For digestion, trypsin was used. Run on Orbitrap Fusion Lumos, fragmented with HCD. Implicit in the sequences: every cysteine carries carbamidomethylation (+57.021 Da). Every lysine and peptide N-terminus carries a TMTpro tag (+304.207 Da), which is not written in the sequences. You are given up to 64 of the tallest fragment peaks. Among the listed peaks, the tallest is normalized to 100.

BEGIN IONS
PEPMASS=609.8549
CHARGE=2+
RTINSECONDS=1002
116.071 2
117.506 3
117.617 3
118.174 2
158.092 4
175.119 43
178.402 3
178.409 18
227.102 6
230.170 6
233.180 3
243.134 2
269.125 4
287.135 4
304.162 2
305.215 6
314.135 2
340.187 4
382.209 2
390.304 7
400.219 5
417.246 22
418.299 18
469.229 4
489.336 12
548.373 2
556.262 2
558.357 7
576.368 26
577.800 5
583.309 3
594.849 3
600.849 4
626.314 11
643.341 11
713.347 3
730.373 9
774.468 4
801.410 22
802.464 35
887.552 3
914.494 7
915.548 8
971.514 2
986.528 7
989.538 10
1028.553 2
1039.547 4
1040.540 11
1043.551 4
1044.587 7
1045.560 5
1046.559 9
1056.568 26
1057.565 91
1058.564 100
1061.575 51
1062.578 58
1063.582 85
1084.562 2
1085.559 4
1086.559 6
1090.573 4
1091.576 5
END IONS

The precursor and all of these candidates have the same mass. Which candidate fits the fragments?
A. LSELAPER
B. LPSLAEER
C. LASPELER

The answer is C.

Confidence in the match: almost certain, 99%
Fragment assignments:
| m/z | ion |
|---|---|
| 175.119 | y1 |
| 802.464 | b5 |
| 576.368 | b3 |
| 417.246 | y3 |
| 801.410 | y7 |
| 418.299 | b1 |
| 489.336 | b2 |
| 626.314 | y5-NH3 |
| 643.341 | y5 |
| 730.373 | y6 |
| 915.548 | b6 |
| 558.357 | b3-H2O |
| 390.304 | a1 |
| 1044.587 | b7 |
| 305.215 | whole tag |
| 400.219 | y3-NH3 |
| 287.135 | y2-NH3 |
| 774.468 | a5 |
| 469.229 | internal PELE |
| 158.092 | y1-NH3 |
| 600.849 | parent-H2O++ |
| 340.187 | internal PEL |
| 713.347 | y6-NH3 |
| 887.552 | a6 |
| 304.162 | y2 |
| 548.373 | a3 |
| 314.135 | internal SPE |